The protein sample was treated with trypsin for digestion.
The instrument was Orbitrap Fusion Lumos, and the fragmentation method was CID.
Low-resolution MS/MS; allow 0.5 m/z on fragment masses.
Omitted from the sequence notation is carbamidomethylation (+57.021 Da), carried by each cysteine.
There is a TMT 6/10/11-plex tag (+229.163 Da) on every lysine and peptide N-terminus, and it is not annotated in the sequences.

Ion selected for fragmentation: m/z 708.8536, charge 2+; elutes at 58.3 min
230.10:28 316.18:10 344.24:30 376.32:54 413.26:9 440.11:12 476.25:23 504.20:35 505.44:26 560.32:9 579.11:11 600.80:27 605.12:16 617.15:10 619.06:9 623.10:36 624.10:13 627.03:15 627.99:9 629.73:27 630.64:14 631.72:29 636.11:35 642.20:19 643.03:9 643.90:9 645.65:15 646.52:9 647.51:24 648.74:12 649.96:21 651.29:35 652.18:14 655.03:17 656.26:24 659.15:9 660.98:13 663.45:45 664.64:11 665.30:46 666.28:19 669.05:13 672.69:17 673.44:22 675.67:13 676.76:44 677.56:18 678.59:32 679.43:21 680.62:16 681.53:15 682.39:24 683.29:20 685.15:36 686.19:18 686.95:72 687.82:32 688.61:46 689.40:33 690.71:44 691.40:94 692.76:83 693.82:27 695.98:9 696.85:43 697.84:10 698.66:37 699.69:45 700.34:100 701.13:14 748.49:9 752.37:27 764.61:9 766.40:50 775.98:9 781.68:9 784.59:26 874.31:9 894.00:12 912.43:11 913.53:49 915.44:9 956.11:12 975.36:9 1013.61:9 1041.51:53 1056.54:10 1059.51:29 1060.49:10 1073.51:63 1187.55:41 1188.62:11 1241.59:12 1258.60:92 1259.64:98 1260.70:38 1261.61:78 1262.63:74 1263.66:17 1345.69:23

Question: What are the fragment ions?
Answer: {"376.32": "y1", "665.30": "y3", "766.40": "y4", "913.53": "y5", "1073.51": "y6", "344.24": "b1", "504.20": "b2", "651.29": "b3", "752.37": "b4", "912.43": "b5", "1041.51": "b6", "1056.54": "y6-NH3", "316.18": "a1", "476.25": "a2", "699.69": "prec-H2O++", "652.18": "b3 M+1", "666.28": "y3 M+1"}

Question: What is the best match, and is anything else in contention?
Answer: NCFTCEK, 99%

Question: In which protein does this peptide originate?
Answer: Dihydropyrimidine dehydrogenase [NADP(+)] (Dpyd, Q8CHR6), residues 48 to 54.

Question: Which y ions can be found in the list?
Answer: y1, y3, y4, y5 and y6.

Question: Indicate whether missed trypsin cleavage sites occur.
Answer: The peptide contains none.